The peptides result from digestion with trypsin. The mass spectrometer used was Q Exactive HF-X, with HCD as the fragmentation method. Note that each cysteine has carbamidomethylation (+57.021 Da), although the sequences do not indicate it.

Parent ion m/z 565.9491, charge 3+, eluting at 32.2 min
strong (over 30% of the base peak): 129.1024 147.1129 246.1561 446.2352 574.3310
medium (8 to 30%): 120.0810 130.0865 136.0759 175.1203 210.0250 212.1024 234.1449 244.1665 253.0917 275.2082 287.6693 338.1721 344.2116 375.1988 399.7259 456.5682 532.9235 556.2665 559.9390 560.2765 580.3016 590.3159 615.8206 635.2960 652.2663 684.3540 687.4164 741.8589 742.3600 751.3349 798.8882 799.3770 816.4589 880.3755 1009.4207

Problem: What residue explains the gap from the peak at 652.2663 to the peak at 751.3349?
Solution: With a residue mass of 99.0684, valine (V) matches the gap of 99.0686.

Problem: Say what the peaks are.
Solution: 175.1203: y1, 246.1561: y2, 253.0917: internal-DH, 287.6693: y5²⁺, 344.2116: y6²⁺, 375.1988: y3, 399.7259: y7-H2O²⁺, 446.2352: y4, 456.5682: y12³⁺, 532.9235: y14³⁺, 559.9390: precursor-H2O³⁺, 560.2765: precursor-NH3³⁺, 574.3310: y5, 580.3016: y10²⁺, 615.8206: y11²⁺, 652.2663: b6, 684.3540: y12²⁺, 687.4164: y6, 741.8589: y13²⁺, 742.3600: y13²⁺ iso1, 751.3349: b7, 798.8882: y14²⁺, 816.4589: y7, 880.3755: b8, 1009.4207: b9

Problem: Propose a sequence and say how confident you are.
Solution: VNDHADVEELKAEAR, 0.99